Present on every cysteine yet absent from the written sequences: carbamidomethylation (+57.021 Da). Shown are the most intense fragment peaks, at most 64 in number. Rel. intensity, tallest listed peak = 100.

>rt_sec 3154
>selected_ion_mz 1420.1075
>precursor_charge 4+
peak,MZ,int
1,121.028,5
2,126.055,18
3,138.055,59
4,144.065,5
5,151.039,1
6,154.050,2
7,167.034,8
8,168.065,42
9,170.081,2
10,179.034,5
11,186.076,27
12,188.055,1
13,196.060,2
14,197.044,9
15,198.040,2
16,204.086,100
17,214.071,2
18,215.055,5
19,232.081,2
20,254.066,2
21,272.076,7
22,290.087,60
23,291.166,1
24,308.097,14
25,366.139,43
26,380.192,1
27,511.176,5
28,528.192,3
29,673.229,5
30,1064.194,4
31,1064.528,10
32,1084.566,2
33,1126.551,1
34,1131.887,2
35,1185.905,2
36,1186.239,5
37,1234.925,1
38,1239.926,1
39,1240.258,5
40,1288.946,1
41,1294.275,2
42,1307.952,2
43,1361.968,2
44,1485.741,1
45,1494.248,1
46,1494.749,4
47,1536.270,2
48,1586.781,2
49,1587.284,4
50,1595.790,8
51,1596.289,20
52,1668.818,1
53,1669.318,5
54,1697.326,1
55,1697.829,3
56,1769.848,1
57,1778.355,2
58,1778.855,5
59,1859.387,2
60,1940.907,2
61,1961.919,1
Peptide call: unknown

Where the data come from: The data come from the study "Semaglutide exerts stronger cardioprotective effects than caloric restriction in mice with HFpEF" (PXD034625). The sample originates from Mus musculus. Sample details: material: blood plasma. The digesting enzyme was trypsin. Spectra were acquired by HCD fragmentation.